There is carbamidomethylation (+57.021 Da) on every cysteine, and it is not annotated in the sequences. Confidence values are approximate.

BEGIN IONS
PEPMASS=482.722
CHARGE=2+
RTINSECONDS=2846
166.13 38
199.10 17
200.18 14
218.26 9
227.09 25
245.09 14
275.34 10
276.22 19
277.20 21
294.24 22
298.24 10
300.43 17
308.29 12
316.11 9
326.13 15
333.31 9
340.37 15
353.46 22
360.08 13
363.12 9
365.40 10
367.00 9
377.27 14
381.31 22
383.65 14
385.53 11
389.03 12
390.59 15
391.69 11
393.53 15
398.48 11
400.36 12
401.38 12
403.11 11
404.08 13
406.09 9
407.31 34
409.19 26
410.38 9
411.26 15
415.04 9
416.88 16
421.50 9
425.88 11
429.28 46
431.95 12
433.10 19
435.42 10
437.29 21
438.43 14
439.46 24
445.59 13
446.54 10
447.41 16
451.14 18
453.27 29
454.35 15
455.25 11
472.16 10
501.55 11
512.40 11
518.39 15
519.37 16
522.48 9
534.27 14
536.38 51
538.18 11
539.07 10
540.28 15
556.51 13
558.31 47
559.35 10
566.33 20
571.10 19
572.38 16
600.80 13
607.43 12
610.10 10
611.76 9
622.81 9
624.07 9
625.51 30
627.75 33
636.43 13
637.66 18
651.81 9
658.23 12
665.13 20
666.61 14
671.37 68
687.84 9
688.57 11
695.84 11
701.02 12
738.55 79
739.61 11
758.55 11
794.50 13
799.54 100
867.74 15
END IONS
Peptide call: GLEEELQF 0.99
Formula: C43H65N9O16; Intensity explained: 28%; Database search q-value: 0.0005; Order taken from the database: G1-L2
Fragment matches:
- 799.54: b7
- 671.37: b6
- 536.38: y4
- 558.31: b5
- 429.28: b4
- 166.13: y1
- 407.31: y3
- 294.24: y2
- 277.20: y2-NH3
- 276.22: y2-H2O
- 411.26: b4-H2O
- 540.28: b5-H2O
- 794.50: y6
- 559.35: b5 iso1

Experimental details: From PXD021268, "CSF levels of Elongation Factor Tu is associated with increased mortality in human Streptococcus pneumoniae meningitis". The specimen is from Homo sapiens. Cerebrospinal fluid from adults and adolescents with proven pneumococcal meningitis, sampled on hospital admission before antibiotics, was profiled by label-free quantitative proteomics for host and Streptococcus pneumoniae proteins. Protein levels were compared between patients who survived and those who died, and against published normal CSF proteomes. Conditions of this sample: material: cerebrospinal fluid; clinical group: pneumococcal meningitis; time: hospital admission, before antibiotics. enzyme=trypsin. Instrument = LTQ Orbitrap; fragmentation = CID. Low-resolution MS/MS; allow 0.5 m/z on fragment masses.